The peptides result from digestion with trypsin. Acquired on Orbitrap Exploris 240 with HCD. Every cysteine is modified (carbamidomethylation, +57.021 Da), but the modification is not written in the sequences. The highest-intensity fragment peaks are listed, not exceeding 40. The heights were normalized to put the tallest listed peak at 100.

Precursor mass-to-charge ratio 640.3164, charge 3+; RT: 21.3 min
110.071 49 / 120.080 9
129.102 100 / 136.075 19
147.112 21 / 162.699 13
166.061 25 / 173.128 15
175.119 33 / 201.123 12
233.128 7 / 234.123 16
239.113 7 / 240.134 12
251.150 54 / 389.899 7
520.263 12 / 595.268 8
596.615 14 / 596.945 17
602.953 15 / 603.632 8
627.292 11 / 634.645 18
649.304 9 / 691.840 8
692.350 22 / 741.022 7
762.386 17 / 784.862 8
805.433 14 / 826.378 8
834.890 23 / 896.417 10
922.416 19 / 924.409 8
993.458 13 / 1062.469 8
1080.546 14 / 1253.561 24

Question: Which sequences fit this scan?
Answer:
1) IHTGEKPYACLECGKR (prob. 99%)

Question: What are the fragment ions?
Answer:
y1: 175.119
y4: 520.263
y5: 649.304
y6: 762.386
y7: 922.416
y8: 993.458
y10: 1253.561
y10 2+: 627.292
y14 2+: 834.890
b2: 251.150
y14-NH3 2+: 826.378
prec-NH3 3+: 634.645
int(HT): 239.113
Imm-H: 110.071
Imm-Y: 136.075

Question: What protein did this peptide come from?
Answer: Zinc finger protein 787 (ZNF787, Q6DD87), residues 115 to 130.

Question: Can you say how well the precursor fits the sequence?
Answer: Calculated m/z: 640.3136; error: +4.4 ppm.

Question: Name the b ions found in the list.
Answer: b2.

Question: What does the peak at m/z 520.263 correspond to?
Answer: Peak at m/z 520.263, assigned y4: the last 4 residues (CGKR), charge 1+.